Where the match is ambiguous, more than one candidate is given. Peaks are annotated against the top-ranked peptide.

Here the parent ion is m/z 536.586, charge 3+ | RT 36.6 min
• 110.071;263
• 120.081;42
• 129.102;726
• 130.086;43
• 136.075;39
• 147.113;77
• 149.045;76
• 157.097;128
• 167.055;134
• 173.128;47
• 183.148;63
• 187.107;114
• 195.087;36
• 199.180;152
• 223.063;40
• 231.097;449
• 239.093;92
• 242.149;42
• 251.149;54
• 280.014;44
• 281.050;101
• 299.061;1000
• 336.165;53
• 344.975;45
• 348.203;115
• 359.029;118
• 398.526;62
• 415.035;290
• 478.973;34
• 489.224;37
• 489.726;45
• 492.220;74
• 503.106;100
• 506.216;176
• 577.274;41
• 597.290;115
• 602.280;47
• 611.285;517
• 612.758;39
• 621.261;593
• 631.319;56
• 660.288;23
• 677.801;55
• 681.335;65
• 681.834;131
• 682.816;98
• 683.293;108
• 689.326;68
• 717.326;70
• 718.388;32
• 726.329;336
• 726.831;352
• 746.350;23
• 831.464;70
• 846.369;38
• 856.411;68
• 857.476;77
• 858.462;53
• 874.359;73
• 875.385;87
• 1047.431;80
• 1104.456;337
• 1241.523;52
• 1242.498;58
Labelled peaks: {"231.097": "y2 +PD", "631.319": "y5 +RPF", "746.350": "y6 +D", "875.385": "y7 +E", "1047.431": "y9 +GD", "1104.456": "y10 +G", "1241.523": "y11 +H", "621.261": "y11++", "677.801": "y12++ +L", "726.329": "y13++ +P", "157.097": "b2 +GV", "489.224": "b10++", "689.326": "b13++ +RPF", "612.758": "y11-NH3++", "717.326": "y13-H2O++", "129.102": "a2", "348.203": "internal-PLH", "577.274": "internal-PLHGGD", "110.071": "imm(H)", "120.081": "imm(F)", "489.726": "b10++ 13C", "726.831": "y13++ 13C"}
Proposed peptide: GVPLHGGDEDRPFPD - very high
Elemental formula: C70H102N20O24 | Theoretical neutral mass: 1606.7376 Da | Backbone bonds with an ion: 9 of 14 | Source protein: Bombesin receptor-activated protein C6orf89 (C6orf89, Q6UWU4) | Organism: Homo sapiens | Measured neutral mass: 1606.736 Da

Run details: The sample was sourced from Homo sapiens. Fragmentation mode: HCD.